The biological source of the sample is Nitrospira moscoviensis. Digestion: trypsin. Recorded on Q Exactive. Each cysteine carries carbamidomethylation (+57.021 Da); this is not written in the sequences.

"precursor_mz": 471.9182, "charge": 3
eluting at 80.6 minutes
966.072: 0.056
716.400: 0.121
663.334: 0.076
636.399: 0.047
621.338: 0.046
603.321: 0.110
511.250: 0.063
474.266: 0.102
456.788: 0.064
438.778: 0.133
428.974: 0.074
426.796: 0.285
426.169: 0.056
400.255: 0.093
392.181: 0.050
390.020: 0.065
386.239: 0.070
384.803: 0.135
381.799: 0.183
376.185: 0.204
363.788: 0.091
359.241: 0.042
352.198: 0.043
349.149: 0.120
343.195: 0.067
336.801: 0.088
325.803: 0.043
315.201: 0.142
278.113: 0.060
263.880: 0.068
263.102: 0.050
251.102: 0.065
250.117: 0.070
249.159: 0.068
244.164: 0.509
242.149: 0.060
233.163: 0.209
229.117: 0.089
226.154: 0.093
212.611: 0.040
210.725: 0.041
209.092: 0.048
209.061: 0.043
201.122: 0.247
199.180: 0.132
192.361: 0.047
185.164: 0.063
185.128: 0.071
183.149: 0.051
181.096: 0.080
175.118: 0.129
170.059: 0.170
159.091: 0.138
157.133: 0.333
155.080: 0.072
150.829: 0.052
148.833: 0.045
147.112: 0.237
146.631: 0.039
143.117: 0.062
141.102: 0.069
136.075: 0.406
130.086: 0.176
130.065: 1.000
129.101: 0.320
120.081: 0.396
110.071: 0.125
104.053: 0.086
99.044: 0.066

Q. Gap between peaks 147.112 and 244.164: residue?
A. That is a gap of 97.052, so it matches proline (P) (residue mass 97.053).

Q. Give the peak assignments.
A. y1 +K (147.112), y2 +P (244.164), y3 +A (315.201), y4 +A (386.239), b3 +LFD (376.185), y1-H2O (129.101), y1-NH3 (130.086), y2-H2O (226.154), a2 (233.163), internal-NYA (349.149), internal-DYL (392.181), immonium F (120.081), immonium Y (136.075)

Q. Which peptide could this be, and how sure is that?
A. LFDYLVNYAAPK, 99%